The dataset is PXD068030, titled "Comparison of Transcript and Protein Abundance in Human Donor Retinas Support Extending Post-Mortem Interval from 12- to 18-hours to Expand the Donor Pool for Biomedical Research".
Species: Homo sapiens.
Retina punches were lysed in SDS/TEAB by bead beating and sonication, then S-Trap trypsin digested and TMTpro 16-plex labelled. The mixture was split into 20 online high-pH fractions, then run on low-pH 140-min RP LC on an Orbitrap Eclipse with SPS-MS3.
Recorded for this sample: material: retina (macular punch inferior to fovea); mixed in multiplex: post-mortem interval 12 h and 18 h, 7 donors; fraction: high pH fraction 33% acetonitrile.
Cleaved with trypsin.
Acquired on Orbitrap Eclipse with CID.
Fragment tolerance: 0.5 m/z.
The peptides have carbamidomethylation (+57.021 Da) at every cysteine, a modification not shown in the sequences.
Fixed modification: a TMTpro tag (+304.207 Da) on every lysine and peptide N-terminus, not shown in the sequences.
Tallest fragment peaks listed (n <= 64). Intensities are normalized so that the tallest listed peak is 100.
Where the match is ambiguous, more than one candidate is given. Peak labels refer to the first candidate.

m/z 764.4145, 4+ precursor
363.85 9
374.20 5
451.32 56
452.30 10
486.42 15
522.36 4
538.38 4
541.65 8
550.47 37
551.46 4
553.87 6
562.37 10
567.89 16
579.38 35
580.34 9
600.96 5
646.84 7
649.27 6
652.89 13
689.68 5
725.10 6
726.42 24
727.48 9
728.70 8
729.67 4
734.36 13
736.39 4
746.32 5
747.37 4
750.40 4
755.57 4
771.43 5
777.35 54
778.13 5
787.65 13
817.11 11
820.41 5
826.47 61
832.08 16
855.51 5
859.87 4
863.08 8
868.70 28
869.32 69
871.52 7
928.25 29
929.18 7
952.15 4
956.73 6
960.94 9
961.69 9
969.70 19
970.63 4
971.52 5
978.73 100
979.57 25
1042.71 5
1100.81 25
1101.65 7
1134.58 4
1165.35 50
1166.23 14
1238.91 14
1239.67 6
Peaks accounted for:
978.73 → b14++
826.47 → b18+++
451.32 → y1+
777.35 → b17+++
1165.35 → b17++
550.47 → y6++
579.38 → y2+
928.25 → b13++
1100.81 → b16++
726.42 → y3+
969.70 → b14-H2O++
567.89 → b7++
486.42 → b6++
1238.91 → b18++
734.36 → b16+++
787.65 → b10++
652.89 → b14+++
452.30 → y1+ isotope
562.37 → y2-NH3+
363.85 → y3++
960.94 → y13++
580.34 → y2+ isotope
727.48 → y3+ isotope
871.52 → b12++
855.51 → y4+
600.96 → y7++
1042.71 → y14++
971.52 → b6+
755.57 → b4+
1134.58 → b7+
Shortlist: {"LHEATDYPWRPALTPFEFQK": 0.99}
Chemical formula: C132[13C]14H214N30[15N]4O37
Error: +0.9 ppm
Intensity explained: 68%
Backbone bonds with an ion: 11 of 19
Precursor neutral mass: 3053.629 Da